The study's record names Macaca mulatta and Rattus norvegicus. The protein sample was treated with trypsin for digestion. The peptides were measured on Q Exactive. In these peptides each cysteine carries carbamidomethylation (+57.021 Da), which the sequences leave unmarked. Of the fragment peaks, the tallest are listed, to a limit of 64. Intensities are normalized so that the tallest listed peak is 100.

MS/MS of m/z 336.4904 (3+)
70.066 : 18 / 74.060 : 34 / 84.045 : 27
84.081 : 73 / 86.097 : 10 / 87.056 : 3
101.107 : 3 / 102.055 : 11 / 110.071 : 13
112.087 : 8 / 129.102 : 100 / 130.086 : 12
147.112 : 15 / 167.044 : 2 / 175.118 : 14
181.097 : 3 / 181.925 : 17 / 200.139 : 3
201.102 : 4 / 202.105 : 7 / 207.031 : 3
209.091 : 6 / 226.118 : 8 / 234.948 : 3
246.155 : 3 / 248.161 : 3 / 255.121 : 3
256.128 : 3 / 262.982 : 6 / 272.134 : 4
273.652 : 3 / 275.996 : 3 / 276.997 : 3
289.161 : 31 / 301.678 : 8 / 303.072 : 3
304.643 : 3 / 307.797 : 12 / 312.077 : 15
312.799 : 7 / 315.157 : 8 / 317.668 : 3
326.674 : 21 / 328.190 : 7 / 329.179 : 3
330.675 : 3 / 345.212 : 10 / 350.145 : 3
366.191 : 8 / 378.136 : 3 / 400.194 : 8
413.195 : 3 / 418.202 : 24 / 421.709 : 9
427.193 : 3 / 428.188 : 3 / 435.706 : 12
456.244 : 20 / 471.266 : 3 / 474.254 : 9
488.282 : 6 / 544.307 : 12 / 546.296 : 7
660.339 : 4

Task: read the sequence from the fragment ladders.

The precursor sits at m/z 336.4904 with charge 3+, so the neutral mass is 1006.449 Da.

In the y series, reading runs from the C-terminus and begins at water plus a proton (19.018):
y1 175.118: +156.100 = R
y2 289.161: +114.043 = N
y3 418.202: +129.041 = E
y4 546.296: +128.094 = K
y5 660.339: +114.043 = N
Subtracting the last y ion from MH+: 347.12 = a gap that this step does not resolve

Partial sequence: <gap 347.12>NKENR.

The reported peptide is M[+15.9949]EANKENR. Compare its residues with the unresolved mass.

The gap of 347.12 is M[+15.9949]EA, calculated 347.115.
The whole peptide comes to 1006.450 Da, against 1006.449 measured.

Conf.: probable
Ions assigned: y1 = 175.12 | y2 = 289.16 | y3 = 418.20 | y4 = 546.30 | y4(2+) = 273.65 | y5 = 660.34 | y5(2+) = 330.68 | y6(2+) = 366.19 | y2-NH3 = 272.13 | y3-H2O = 400.19 | y7-H2O(2+) = 421.71 | precursor-CH4SO(3+) = 315.16 | E-H2O immonium = 84.05 | K-NH3 immonium = 84.08 | N immonium = 87.06 | K immonium = 101.11 | E immonium = 102.06 | R-NH3 immonium = 112.09